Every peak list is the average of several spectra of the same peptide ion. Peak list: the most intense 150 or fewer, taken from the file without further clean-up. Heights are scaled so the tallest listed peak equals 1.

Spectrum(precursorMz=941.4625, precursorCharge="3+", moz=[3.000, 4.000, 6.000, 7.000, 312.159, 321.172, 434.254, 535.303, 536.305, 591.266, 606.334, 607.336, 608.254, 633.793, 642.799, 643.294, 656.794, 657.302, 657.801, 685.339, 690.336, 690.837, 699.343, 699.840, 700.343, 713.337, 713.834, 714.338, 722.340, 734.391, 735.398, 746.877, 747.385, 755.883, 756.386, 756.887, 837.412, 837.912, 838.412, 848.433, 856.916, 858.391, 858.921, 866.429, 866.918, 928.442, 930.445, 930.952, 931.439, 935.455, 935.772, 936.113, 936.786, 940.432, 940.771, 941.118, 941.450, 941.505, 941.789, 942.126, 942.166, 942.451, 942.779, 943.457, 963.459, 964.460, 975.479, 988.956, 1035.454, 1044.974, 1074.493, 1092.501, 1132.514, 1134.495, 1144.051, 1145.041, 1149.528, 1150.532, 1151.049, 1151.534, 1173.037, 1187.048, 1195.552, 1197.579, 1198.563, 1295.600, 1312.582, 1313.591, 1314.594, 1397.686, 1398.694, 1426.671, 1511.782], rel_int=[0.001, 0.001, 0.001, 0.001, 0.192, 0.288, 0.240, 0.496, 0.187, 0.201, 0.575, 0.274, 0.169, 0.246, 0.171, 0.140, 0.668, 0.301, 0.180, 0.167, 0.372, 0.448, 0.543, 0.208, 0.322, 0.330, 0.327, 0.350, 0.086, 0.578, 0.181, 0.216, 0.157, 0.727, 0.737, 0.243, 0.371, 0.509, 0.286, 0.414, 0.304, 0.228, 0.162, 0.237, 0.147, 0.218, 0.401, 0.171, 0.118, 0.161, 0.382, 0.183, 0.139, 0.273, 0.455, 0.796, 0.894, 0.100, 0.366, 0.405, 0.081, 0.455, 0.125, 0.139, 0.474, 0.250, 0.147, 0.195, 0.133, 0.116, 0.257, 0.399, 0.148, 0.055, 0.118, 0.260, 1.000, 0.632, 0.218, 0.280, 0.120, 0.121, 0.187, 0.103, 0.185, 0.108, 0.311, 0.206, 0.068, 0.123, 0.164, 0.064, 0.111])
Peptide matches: {"DTLYDLHPEISLLYGEDNGAATLSSK": 0.99}
Mods: none
Monoisotopic mass: 2821.3658 Da
Explained intensity: 77%
Fragment annotation: 321.172 y3 | 434.254 y4 | 535.303 y5 | 536.305 y5 iso1 | 606.334 y6 | 607.336 y6 iso1 | 608.254 b5 | 633.793 b11-H2O 2+ | 642.799 b11 2+ | 643.294 b11 2+ iso1 | 656.794 y13 2+ | 657.302 y13 2+ iso1 | 657.801 y13 2+ iso2 | 690.336 b12-H2O 2+ | 690.837 b12-H2O 2+ iso1 | 699.343 b12 2+ | 699.840 b12 2+ iso1 | 700.343 b12 2+ iso2 | 713.337 y14 2+ | 713.834 y14 2+ iso1 | 714.338 y14 2+ iso2 | 734.391 y8 | 735.398 y8 iso1 | 746.877 b13-H2O 2+ | 747.385 b13-H2O 2+ iso1 | 755.883 b13 2+ | 756.386 b13 2+ iso1 | 756.887 b13 2+ iso2 | 837.412 b14 2+ | 837.912 b14 2+ iso1 | 838.412 b14 2+ iso2 | 848.433 y9 | 856.916 b15-H2O 2+ | 858.391 b7 | 930.445 b16 2+ | 930.952 b16 2+ iso1 | 931.439 b16 2+ iso2 | 935.455 prec-H2O 3+ | 935.772 prec-NH3 3+ | 936.113 prec-NH3 3+ iso1 | 941.450 prec 3+ | 941.789 prec 3+ iso1 | 942.126 prec 3+ iso2 | 942.451 prec 3+ iso3 | 963.459 y10 | 964.460 y10 iso1 | 1044.974 b18 2+ | 1074.493 y11-H2O | 1092.501 y11 | 1149.528 y12 | 1150.532 y12 iso1 | 1151.534 y12 iso2 | 1312.582 y13 | 1313.591 y13 iso1 | 1314.594 y13 iso2 | 1397.686 b12 | 1398.694 b12 iso1

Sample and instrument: Source species: Zea mays. Fragmentation was done with CID.